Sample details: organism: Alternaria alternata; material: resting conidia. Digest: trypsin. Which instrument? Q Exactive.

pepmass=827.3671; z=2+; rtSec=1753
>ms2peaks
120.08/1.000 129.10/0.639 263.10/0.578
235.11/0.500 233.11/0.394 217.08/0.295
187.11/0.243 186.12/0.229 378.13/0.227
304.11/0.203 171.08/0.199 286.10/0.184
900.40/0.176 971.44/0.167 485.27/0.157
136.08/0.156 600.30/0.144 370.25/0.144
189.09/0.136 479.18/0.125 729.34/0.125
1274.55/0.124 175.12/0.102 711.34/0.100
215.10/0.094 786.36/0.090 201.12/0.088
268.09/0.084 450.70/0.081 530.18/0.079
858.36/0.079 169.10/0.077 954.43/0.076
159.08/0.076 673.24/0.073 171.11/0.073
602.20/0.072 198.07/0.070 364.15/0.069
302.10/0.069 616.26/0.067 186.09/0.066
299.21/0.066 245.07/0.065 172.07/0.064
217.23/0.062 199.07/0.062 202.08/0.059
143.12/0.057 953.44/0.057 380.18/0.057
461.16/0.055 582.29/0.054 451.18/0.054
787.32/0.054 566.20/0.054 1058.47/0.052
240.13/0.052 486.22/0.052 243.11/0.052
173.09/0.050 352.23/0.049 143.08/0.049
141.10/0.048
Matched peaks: 233.11 y2, 380.18 y3, 171.11 b2, 299.21 b3, 370.25 b4, 485.27 b5, 600.30 b6, 729.34 b7, 786.36 b8, 900.40 b9, 450.70 b9²⁺, 971.44 b10, 1058.47 b11, 1274.55 b13, 215.10 y2-H2O, 352.23 b4-H2O, 582.29 b6-H2O, 953.44 b10-H2O, 143.12 a2, 243.11 int GNA, 286.10 int STD-H2O, 302.10 int ADD, 304.11 int STD, 364.15 int TDF, 378.13 int DFD, 451.18 int STDF, 479.18 int TDFD, 120.08 imm F
Top hit: IGKADDEGNASTDFDV (very strong, 99%)
Mods: none | Calculated mass: 1652.7166 Da | Precursor error: +1.9 ppm | Share of listed intensity explained: 46% | Cleavages seen: 12 of 15 | Measured neutral mass: 1652.720 Da | Residues whose order the peaks leave open: I1-G2, T12-D13, D15-V16